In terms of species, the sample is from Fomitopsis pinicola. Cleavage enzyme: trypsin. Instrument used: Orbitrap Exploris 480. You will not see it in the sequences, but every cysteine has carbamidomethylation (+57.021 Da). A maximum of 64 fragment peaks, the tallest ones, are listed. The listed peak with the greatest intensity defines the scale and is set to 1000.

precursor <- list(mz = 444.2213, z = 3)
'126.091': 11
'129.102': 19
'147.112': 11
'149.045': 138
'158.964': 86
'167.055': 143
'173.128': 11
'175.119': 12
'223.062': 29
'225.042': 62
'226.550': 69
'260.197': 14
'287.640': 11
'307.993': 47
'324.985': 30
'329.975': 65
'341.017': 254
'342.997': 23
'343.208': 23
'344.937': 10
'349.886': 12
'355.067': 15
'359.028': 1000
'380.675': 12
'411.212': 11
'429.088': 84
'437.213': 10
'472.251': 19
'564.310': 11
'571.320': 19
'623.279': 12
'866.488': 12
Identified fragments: 175.119 y1, 343.208 y3, 380.675 b7^2, 472.251 y4, 571.320 y5, 623.279 b6
Assignment: DAHGLEHVEPAR [90%]
Matched intensity: 4% | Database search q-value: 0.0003 | Protein: DUF302 domain-containing protein (FOMPIDRAFT_1036013, S8EA96) | Residues: 355-366 | Observed mass: 1329.642 Da | Order not fixed by the main ion series: D1-E6, P10-A11